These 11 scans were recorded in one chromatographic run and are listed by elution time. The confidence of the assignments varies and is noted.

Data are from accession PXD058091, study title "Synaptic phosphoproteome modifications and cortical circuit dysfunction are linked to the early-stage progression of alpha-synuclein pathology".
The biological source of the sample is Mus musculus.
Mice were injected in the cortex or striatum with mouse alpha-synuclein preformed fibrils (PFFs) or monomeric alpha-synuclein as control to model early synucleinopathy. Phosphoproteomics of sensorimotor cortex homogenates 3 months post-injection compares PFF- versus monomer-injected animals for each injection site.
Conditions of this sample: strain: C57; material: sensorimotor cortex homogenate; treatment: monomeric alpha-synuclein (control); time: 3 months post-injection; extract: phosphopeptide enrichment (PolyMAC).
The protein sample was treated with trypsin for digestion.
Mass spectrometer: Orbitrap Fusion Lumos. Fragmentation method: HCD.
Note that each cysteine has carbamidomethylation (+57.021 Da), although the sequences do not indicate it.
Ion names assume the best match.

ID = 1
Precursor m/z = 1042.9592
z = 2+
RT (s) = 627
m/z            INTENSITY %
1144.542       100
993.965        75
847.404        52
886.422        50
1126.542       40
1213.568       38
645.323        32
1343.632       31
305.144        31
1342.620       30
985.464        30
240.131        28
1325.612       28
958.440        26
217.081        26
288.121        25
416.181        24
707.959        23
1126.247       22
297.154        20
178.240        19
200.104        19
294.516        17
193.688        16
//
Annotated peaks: internal AQ = 200.104 | b2 = 217.081 | b3 = 288.121 | b4 = 416.181 | b6 = 645.323 | y7 = 847.404 | y8-H2O = 958.440 | p-H3PO4 2+ = 993.965 | y10-H2O = 1126.542 | y10 = 1144.542 | y11-H3PO4 = 1213.568 | b13-H3PO4 = 1325.612 | y12-H3PO4 = 1342.620 | y12-H3PO4 13C = 1343.632
Candidate sequences:
1. TDAQKTES(+79.97)PAEGKEQEEK (confidence 90%)

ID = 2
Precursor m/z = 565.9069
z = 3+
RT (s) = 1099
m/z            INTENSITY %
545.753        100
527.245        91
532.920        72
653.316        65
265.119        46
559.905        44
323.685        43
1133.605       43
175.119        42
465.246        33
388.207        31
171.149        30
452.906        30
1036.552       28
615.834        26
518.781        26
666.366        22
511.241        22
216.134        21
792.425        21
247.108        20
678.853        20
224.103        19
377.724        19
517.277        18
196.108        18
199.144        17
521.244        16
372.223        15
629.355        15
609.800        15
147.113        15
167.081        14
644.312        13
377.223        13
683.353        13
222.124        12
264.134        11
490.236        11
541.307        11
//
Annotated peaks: y1 = 175.119 | a2 = 265.119 | y5 2+ = 323.685 | y6 2+ = 388.207 | b4-H2O = 490.236 | y8 2+ = 511.241 | y9-H3PO4 2+ = 545.753 | p-H2O 3+ = 559.905 | y10-H3PO4 2+ = 609.800 | y11-H3PO4 2+ = 653.316
Candidate sequences:
1. EYSKS(+79.97)MDESRLDR (confidence 99%)

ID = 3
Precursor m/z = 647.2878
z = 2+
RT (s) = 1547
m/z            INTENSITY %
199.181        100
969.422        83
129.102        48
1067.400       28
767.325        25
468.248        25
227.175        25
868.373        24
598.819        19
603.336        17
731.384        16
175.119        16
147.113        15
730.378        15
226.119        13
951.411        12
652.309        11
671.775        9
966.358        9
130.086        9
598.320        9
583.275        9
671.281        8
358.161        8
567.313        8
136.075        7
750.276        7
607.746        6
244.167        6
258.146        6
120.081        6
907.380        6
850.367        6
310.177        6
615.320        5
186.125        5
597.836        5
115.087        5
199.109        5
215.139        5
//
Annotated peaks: y1-H2O = 129.102 | y1-NH3 = 130.086 | Imm-Y = 136.075 | y1 = 147.113 | a2 = 199.181 | internal IT = 215.139 | b2 = 227.175 | y2 = 310.177 | y4 = 468.248 | y5 = 583.275 | y6 = 750.276 | y7-H3PO4 = 767.325 | y8-H3PO4 = 868.373 | y8 = 966.358 | y9-H3PO4 = 969.422 | y9 = 1067.400
Candidate sequences:
1. LITTDS(+79.97)DGTYK (confidence 98%)

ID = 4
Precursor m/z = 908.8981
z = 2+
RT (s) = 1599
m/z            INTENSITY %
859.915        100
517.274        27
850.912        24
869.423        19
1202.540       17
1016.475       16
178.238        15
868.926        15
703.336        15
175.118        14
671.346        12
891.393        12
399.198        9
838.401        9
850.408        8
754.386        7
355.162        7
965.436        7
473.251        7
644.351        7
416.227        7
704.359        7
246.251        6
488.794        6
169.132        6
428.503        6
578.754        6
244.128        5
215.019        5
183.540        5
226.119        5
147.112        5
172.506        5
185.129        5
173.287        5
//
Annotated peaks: y1 = 175.118 | b2 = 185.129 | y4-NH3 = 399.198 | y4 = 416.227 | y5 = 517.274 | b6 = 671.346 | y7 = 703.336 | b7-H3PO4 = 754.386 | p-H3PO4 2+ = 859.915 | y9 = 965.436 | b9-H3PO4 = 1016.475 | b11-H3PO4 = 1202.540
Candidate sequences:
1. ALSRQDT(+79.97)FDADTPGSR (confidence 90%)

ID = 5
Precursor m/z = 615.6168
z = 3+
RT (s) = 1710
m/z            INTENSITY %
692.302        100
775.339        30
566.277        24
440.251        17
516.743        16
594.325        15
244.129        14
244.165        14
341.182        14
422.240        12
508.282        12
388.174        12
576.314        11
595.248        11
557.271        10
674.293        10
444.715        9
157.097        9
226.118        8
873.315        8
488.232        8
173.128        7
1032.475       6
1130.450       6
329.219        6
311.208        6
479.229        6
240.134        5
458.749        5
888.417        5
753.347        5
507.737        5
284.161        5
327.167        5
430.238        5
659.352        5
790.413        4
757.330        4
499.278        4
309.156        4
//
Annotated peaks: y5 2+ = 388.174 | y6 2+ = 444.715 | y7-H2O 2+ = 479.229 | y7 2+ = 488.232 | y4 = 674.293 | y5-H2O = 757.330 | y5 = 775.339 | y6 = 888.417
Candidate sequences:
1. (-17.03)-QAIVGSDESSITKQY(+79.97)R (confidence 90%)

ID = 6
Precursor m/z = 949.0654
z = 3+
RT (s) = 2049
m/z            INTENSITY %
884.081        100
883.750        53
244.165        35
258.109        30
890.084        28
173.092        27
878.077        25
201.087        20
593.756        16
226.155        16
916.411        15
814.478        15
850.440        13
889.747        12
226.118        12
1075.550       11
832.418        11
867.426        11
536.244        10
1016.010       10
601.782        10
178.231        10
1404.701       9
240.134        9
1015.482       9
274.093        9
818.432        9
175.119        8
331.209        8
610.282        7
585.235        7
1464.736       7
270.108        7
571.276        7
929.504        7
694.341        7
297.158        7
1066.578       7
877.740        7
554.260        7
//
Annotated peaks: y1 = 175.119 | y3 = 331.209 | b10-H3PO4 2+ = 536.244 | b10 2+ = 585.235 | b11-H3PO4 2+ = 593.756 | y7 = 814.478 | p-H3PO4 3+ = 916.411 | y8 = 929.504
Candidate sequences:
1. RTGES(+79.97)ARSEDDAAS(+79.97)GEHDIQIEGVR (confidence 30%)
2. RTGESARS(+79.97)EDDAAS(+79.97)GEHDIQIEGVR (confidence 30%)
3. RT(+79.97)GESARSEDDAAS(+79.97)GEHDIQIEGVR (confidence 25%)

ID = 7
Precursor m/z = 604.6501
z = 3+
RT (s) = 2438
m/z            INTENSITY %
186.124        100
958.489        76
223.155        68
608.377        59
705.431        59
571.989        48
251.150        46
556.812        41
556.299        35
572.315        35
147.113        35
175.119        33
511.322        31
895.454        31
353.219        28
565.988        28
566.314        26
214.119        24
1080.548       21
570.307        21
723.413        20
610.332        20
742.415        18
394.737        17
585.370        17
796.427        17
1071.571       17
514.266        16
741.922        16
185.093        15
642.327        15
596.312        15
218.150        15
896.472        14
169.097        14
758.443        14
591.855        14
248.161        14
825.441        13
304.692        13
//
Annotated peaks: y1 = 147.113 | a2 = 186.124 | b2 = 214.119 | y2 = 218.150 | y6 2+ = 304.692 | y7 2+ = 353.219 | y8-H3PO4 2+ = 394.737 | y5 = 511.322 | b5 = 514.266 | p-H3PO4 3+ = 571.989 | y6 = 608.377 | y7 = 705.431 | b8 = 825.441
Candidate sequences:
1. NVGKDPLTTT(+79.97)PPPPVAK (confidence 85%)
2. NVGKDPLTT(+79.97)TPPPPVAK (confidence 10%)

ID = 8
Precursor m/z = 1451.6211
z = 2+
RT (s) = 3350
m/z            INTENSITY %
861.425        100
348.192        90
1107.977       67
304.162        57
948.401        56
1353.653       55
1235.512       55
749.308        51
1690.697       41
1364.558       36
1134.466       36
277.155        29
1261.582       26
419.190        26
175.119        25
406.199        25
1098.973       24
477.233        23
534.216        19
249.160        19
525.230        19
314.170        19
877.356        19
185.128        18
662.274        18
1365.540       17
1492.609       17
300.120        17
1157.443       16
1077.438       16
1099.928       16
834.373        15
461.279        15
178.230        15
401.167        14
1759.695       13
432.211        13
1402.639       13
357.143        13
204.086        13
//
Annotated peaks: y1 = 175.119 | b2 = 185.128 | internal LY-CO = 249.160 | internal LY = 277.155 | internal PSD = 300.120 | y2 = 304.162 | b3 = 348.192 | internal PSDG = 357.143 | internal YLE = 406.199 | y3 = 419.190 | b4 = 461.279 | y4 = 534.216 | y5 = 662.274 | y6 = 749.308 | y7 = 877.356 | y8 = 948.401 | y9 = 1077.438 | y20-NH3 2+ = 1099.928 | y21-H3PO4 2+ = 1107.977 | y10 = 1134.466 | y11 = 1235.512 | y12 = 1364.558 | p-H3PO4 2+ = 1402.639 | y13 = 1492.609
Candidate sequences:
1. ALYLEPSDGVS(+79.97)PTQETGEAQSQDDER (confidence 85%)
2. ALYLEPS(+79.97)DGVSPTQETGEAQSQDDER (confidence 15%)

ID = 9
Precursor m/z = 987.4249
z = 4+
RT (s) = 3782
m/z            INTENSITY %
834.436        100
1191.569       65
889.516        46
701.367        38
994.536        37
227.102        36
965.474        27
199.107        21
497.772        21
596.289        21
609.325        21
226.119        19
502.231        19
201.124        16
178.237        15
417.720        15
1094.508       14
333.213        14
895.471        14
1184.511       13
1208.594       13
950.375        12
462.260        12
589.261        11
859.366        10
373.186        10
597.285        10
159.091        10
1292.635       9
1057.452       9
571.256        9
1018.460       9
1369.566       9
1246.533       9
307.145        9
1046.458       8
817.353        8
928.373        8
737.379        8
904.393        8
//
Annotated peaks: b4-NH3 2+ = 199.107 | a2 = 201.124 | internal PQ = 226.119 | internal PE = 227.102 | y3 = 333.213 | internal PQF = 373.186 | y7 2+ = 417.720 | y4 = 462.260 | internal PQFE = 502.231 | internal PQFES = 589.261 | y10 2+ = 596.289 | y5 = 609.325 | y6 = 737.379 | y7 = 834.436 | y8 = 965.474 | y18 2+ = 1018.460 | y9 = 1094.508 | y10 = 1191.569 | y11 = 1292.635 | b14-H2O = 1369.566
Candidate sequences:
1. DLKGPSSQEDESGGLEDS(+79.97)PDRGACSTPEMPQFESVK (confidence 35%)
2. DLKGPS(+79.97)SQEDESGGLEDSPDRGACSTPEMPQFESVK (confidence 20%)
3. DLKGPSS(+79.97)QEDESGGLEDSPDRGACSTPEMPQFESVK (confidence 20%)
4. DLKGPSSQEDES(+79.97)GGLEDSPDRGACSTPEMPQFESVK (confidence 15%)

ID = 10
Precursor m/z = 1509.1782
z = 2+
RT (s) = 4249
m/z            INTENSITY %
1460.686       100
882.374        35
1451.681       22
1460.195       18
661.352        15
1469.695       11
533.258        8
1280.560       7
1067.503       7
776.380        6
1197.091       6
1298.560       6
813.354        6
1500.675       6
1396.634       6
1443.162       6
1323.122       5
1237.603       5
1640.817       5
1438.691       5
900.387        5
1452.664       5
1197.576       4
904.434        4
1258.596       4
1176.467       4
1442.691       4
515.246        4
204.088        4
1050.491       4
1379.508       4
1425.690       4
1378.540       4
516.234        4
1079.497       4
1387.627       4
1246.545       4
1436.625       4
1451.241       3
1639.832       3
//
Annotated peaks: y4-H2O = 515.246 | y4-NH3 = 516.234 | y4 = 533.258 | y5 = 661.352 | y6 = 776.380 | b7 = 813.354 | b8-H3PO4 = 882.374 | y7 = 904.434 | y8 = 1067.503 | b10 = 1176.467 | y10 = 1237.603 | b12-H3PO4 = 1280.560 | b23-NH3 2+ = 1298.560 | b12 = 1378.540 | y12 = 1425.690 | p-H3PO4 2+ = 1460.195 | p-NH3 2+ = 1500.675 | y14 = 1639.832
Candidate sequences:
1. (-17.03)-QGFPDRES(+79.97)PVSDLTSTGLYQDKQEEK (confidence 60%)
2. (-17.03)-QGFPDRESPVS(+79.97)DLTSTGLYQDKQEEK (confidence 25%)

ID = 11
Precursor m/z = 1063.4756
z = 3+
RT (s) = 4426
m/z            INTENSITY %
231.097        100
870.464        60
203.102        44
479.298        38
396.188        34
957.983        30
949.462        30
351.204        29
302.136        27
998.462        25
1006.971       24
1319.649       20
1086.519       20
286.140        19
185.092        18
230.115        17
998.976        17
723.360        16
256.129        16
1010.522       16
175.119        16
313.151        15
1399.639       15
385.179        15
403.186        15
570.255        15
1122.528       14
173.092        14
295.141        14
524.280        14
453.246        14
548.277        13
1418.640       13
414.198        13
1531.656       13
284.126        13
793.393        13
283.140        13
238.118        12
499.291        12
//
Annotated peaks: internal AT = 173.092 | internal PS = 185.092 | a2 = 203.102 | internal TQ = 230.115 | b2 = 231.097 | internal PSA-H2O = 238.118 | internal PSA = 256.129 | b3-H2O = 284.126 | internal GLD = 286.140 | b3 = 302.136 | internal PSAG = 313.151 | y3 = 351.204 | b4-H2O = 385.179 | b4 = 403.186 | internal QGLD = 414.198 | y4 = 479.298 | b6-H2O = 570.255 | y6 = 723.360 | y19-H3PO4 2+ = 1006.971 | y12-H3PO4 = 1319.649 | y12-H2O = 1399.639
Candidate sequences:
1. TEATQGLDYVPSAGTIS(+79.97)PTSS(+79.97)LEEDKGFK (confidence 30%)
2. TEATQGLDYVPSAGTIS(+79.97)PTS(+79.97)SLEEDKGFK (confidence 20%)
3. TEATQGLDYVPSAGTIS(+79.97)PT(+79.97)SSLEEDKGFK (confidence 10%)
4. TEATQGLDYVPS(+79.97)AGTISPTSS(+79.97)LEEDKGFK (confidence 5%)